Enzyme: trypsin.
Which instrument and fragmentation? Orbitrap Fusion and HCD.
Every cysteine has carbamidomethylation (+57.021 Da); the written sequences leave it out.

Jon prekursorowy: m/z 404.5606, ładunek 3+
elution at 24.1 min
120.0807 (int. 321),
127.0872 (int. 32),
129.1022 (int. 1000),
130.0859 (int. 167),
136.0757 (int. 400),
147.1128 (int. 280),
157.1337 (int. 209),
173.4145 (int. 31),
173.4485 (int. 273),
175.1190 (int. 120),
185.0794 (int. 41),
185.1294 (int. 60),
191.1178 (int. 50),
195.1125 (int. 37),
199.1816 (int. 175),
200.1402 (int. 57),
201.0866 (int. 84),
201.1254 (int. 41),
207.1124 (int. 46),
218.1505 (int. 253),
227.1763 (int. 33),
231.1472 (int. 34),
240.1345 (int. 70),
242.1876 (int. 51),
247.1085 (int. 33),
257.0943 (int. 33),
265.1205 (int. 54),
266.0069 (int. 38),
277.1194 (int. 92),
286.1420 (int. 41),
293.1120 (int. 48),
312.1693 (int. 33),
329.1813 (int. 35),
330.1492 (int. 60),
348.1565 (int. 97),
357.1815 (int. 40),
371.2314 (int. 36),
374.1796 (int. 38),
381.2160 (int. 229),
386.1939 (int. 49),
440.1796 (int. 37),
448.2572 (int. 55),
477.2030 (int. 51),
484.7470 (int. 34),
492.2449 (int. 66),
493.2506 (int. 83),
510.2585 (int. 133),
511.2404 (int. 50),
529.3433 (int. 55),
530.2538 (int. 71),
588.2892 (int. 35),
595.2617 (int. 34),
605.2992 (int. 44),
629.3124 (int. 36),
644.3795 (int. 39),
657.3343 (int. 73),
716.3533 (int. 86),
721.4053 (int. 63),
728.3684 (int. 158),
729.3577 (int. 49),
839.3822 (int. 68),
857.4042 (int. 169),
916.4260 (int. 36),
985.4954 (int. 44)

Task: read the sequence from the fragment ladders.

Precursor m/z = 404.5606, charge = 3+, neutral mass = 1210.660 Da.

The y series goes from the C-terminus, and its starting value is water plus a proton (19.018):
y1 147.1128: +128.0950 = K
y2 218.1505: +71.0377 = A
y3 381.2160: +163.0655 = Y
y4 510.2585: +129.0425 = E
y5 657.3343: +147.0758 = F
y6 728.3684: +71.0341 = A
y7 857.4042: +129.0358 = E
y8 985.4954: +128.0912 = K
Last y ion to whole peptide (MH+): 226.17 = a gap consistent with L/I + L/I

That gives [226.17]KEAFEYAK; these steps do not settle the rest.

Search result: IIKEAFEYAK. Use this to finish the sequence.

Gap 226.17 -> II (226.168)
Whole peptide: calculated 1210.660 Da, measured 1210.660.

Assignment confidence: confident
Assignments:
m/z 129.10: y1-H2O
m/z 136.08: Imm-Y
m/z 120.08: Imm-F
m/z 147.11: y1
m/z 218.15: y2
m/z 381.22: y3
m/z 199.18: a2
m/z 857.40: y7
m/z 130.09: y1-NH3
m/z 728.37: y6
m/z 510.26: y4
m/z 348.16: internal EAF
m/z 277.12: internal FE
m/z 201.09: internal EA
m/z 493.25: y8^2+
m/z 657.33: y5
m/z 839.38: y7-H2O
m/z 492.24: y4-H2O
m/z 200.14: y2-H2O
m/z 265.12: internal EY-CO
m/z 242.19: internal IK
m/z 477.20: internal EAFE
m/z 293.11: internal EY
m/z 985.50: y8
m/z 201.13: y2-NH3
m/z 440.18: internal FEY
m/z 371.23: internal IKE
m/z 329.18: internal KEA
m/z 484.75: y8-NH3^2+
m/z 227.18: b2